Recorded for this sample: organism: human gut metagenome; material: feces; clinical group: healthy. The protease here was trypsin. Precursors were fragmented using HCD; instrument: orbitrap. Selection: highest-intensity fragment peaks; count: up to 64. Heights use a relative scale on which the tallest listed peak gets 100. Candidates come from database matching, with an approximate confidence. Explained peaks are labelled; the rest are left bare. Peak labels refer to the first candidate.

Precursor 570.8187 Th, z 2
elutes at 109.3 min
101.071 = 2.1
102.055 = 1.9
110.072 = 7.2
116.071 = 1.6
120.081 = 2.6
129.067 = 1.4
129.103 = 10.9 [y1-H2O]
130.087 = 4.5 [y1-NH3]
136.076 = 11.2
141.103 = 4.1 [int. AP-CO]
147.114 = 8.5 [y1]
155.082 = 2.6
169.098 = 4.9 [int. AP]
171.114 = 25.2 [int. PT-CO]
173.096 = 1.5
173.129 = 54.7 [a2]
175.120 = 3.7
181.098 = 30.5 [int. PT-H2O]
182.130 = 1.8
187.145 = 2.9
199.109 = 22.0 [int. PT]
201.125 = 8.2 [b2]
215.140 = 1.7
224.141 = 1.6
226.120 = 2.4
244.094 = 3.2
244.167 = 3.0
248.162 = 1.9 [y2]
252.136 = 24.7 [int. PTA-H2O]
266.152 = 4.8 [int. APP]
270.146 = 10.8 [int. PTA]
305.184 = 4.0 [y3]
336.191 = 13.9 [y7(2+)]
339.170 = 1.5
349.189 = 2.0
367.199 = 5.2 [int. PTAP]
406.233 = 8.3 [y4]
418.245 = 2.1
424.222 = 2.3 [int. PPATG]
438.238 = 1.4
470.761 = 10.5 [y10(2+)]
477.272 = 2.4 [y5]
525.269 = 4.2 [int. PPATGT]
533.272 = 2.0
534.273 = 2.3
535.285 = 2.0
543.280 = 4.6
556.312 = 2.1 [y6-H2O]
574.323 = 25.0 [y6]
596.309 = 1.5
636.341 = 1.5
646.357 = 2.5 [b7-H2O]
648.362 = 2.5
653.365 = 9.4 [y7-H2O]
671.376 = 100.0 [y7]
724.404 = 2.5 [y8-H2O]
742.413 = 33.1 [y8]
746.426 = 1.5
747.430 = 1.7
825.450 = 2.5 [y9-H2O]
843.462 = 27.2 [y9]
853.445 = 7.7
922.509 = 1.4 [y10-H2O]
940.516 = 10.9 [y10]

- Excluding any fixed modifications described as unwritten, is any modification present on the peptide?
  Modifications to report: none.

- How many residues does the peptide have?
  Residue count: 12.

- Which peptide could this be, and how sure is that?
  SLPTAPPATGTK
Est. probability: 99%

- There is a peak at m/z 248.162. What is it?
  The peak at m/z 248.162 is y2: the last 2 residues (TK), charge 1+.

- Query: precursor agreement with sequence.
  The theoretical m/z is 570.8166, which gives an error of +3.7 ppm.

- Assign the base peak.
  It is y7 at m/z 671.376: the last 7 residues (PPATGTK), charge 1+.